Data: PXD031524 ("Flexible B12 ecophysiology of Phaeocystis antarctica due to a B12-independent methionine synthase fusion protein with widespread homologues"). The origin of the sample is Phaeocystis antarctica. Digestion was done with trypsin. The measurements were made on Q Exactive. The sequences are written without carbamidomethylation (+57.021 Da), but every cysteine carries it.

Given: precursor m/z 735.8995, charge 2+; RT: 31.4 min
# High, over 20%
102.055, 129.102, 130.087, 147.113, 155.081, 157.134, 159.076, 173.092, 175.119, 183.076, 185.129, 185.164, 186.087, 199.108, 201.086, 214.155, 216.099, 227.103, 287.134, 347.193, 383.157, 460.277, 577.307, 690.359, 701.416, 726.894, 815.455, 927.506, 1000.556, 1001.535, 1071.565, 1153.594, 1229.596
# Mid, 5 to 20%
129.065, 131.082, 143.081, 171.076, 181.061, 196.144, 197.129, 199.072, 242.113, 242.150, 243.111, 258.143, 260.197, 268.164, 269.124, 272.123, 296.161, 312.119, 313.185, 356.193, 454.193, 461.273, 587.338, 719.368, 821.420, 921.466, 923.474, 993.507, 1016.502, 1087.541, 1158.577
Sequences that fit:
1. IATNAGQNGAIIAEK 99%
PTMs: none; Elemental formula: C62H107N19O22; Theoretical neutral mass: 1469.7838 Da; Precursor error: +0.4 ppm; Explained intensity: 43%; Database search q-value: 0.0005; Residues whose order the peaks leave open: I1-A2, T3-N4, G6-Q7, G9-I11, A13-E14
Explained peaks: y1 = 147.113; y3 = 347.193; y4 = 460.277; y7 = 701.416; y8 = 815.455; y10 = 1000.556; y11 = 1071.565; b2 = 185.129; y1-H2O = 129.102; y1-NH3 = 130.087; y2-H2O = 258.143; b3-H2O = 268.164; b11-H2O = 993.507; a2 = 157.134; p-H2O++ = 726.894; int(GAI) = 242.150; int(NAG) = 243.111; int(ATN-H2O) = 269.124; int(ATN) = 287.134; int(NGAI) = 356.193; immonium E = 102.055